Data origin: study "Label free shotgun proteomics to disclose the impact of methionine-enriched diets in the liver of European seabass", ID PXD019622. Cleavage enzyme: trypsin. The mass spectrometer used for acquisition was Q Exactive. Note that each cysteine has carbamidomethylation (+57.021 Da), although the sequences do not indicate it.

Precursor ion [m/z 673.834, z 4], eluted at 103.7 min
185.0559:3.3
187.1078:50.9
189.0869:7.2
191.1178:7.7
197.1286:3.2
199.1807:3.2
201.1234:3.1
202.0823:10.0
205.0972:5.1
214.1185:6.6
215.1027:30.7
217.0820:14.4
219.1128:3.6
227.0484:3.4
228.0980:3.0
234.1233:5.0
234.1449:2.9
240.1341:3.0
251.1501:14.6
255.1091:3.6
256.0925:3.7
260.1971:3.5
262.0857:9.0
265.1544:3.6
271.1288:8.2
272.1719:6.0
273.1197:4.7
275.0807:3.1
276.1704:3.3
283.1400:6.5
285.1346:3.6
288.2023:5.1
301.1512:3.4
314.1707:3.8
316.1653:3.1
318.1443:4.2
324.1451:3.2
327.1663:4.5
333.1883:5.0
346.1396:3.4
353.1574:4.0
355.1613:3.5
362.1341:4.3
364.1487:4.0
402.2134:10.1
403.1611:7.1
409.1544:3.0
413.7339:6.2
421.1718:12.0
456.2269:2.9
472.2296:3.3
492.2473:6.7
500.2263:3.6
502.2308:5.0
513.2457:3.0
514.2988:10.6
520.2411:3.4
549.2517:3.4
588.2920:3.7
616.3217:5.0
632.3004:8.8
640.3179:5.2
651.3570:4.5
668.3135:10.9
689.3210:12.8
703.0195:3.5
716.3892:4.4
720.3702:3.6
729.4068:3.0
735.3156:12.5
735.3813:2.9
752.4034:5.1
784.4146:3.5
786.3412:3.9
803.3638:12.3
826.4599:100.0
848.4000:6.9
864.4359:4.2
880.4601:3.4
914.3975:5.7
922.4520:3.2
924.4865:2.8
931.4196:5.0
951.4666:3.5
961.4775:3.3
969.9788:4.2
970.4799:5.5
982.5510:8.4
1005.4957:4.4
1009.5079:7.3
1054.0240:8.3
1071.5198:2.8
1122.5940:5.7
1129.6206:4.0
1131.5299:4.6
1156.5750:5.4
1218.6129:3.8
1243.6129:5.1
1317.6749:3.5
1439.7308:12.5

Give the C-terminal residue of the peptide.
The residue is valine (V).

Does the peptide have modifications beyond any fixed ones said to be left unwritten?
No modification to report.

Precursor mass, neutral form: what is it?
The value is 2691.307 Da, the product of (m/z − 1.00728) and 4.

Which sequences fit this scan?
DVVNSAPAFGSAHPVSPEVDKWHFV, probability 99%

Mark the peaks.
a2: 187.11
b2: 215.10
int. APA: 240.13
int. NSA-H2O: 255.11
y2: 265.15
int. NSA: 273.12
int. VNS-H2O: 283.14
int. VNS: 301.15
b3: 314.17
int. PAF: 316.17
int. SAPA: 327.17
int. GSAH: 353.16
y3: 402.21
y4: 588.29
y19 3+: 703.02
y5: 716.39
y12 2+: 720.37
b19-H2O 2+: 922.45
y17 2+: 969.98
y17 2+ 13C: 970.48
y18 2+: 1005.50
y19 2+: 1054.02
y9: 1156.58
y10: 1243.61
y12: 1439.73
Looks chimeric with: AFNTLSAWSLQNGPSDASR/3 at m/z 674.66, with b2 219.11, y3 333.19, y6 632.30, y7 689.32, y8 803.36, y9 931.42